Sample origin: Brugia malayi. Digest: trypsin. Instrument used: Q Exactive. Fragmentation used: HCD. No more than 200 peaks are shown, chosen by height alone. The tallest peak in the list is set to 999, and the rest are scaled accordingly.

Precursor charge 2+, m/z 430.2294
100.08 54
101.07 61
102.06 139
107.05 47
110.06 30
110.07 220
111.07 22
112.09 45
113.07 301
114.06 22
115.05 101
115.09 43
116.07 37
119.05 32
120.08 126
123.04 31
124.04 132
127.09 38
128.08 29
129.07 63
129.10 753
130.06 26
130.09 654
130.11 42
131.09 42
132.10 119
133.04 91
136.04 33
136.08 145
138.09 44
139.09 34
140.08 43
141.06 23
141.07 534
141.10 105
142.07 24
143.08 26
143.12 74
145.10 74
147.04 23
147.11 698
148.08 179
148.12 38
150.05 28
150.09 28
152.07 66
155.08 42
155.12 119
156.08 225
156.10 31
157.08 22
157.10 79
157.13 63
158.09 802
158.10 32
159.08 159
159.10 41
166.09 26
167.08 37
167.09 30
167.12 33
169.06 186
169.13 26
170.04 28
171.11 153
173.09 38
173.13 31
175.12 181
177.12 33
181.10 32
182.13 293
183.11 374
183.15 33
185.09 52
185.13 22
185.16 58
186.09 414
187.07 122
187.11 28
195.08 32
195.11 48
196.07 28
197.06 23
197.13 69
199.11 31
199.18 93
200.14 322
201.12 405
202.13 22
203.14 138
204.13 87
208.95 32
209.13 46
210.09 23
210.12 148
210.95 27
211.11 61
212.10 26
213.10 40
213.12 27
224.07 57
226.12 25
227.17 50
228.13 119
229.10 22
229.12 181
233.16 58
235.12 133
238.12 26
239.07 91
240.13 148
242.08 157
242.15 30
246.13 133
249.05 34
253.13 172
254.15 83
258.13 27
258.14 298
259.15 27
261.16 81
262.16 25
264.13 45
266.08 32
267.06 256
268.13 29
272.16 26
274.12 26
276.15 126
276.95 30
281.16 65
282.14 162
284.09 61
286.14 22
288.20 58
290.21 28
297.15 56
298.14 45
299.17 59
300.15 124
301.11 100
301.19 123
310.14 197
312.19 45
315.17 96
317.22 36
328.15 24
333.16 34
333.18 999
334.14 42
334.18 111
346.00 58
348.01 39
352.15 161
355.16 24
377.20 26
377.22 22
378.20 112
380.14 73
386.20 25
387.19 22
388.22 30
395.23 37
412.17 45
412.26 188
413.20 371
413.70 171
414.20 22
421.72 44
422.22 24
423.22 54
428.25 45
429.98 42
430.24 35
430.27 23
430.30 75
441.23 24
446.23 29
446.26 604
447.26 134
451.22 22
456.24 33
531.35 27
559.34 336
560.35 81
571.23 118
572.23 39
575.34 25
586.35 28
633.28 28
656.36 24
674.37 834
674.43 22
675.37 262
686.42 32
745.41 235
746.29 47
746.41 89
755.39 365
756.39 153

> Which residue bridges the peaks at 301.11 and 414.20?
A gap of 113.09 fits leucine or isoleucine (L/I), residue mass 113.08.

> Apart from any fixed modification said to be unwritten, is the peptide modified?
No, nothing to report.

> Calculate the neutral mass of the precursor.
That works out to 858.444 Da: (m/z − 1.00728) × 2.

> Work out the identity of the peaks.
147.11: y1
276.15: y2
333.18: y3
446.26: y4
559.34: y5
674.37: y6
745.41: y7
186.09: b2
301.11: b3
414.20: b4
129.10: y1-H2O
130.09: y1-NH3
258.14: y2-H2O
315.17: y3-H2O
428.25: y4-H2O
656.36: y6-H2O
169.06: b2-NH3
284.09: b3-NH3
158.09: a2
386.20: a4
300.15: int(ADI)
102.06: imm. E
130.11: y1-H2O iso1
131.09: y1-NH3 iso1
148.12: y1 iso1
159.10: a2 iso1
259.15: y2-H2O iso1
334.18: y3 iso1
447.26: y4 iso1
560.35: y5 iso1
675.37: y6 iso1
746.41: y7 iso1

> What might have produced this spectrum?
#1 NADILGEK 99%

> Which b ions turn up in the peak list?
b2, b3 and b4.

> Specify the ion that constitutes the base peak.
Ion y3 is the peak at m/z 333.18: the last 3 residues (GEK), charge 1+.

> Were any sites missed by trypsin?
No.

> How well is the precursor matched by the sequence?
The theoretical m/z is 430.2296, which gives an error of -0.5 ppm.